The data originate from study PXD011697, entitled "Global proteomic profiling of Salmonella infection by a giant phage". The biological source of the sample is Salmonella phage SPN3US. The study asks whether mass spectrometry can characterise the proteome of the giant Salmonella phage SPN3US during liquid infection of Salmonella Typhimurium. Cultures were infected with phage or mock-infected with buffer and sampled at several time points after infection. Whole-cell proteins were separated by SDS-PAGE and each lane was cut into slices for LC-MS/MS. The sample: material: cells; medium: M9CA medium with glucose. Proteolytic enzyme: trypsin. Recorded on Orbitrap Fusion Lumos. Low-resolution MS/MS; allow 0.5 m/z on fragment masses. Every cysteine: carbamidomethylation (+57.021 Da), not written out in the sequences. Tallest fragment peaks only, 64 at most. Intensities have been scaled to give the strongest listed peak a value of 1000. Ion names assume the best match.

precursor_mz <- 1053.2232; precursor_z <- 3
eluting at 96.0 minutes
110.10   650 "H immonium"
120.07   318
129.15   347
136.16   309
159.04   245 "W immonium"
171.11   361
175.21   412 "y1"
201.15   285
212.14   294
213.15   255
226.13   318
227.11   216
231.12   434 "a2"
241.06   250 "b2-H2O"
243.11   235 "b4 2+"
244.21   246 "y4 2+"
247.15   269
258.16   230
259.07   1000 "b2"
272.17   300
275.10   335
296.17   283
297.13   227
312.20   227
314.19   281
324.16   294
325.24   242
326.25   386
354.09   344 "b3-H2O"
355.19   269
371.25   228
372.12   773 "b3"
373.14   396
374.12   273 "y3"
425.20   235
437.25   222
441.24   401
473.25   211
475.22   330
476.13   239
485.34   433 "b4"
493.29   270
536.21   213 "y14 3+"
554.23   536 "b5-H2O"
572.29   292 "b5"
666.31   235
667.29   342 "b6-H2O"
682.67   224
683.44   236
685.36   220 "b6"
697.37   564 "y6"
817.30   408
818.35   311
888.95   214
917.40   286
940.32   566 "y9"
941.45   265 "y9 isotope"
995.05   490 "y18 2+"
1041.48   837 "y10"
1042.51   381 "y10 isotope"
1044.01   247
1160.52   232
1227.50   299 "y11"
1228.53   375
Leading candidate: EEILSILEKNPDIGEIHWTGGEPLLAQR, 0.99
Precursor mass error: +0.7 ppm; Matched intensity: 48%; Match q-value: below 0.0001; Source protein: Putative radical SAM superfamily protein 2 (SPN3US_0164, G5DEQ7); Protein positions: 13-40; Measured neutral mass: 3156.648 Da; Order not shown by the fragments: L7-N10, P11-G14, E15-H17, G20-E22, P23-L24, A26-Q27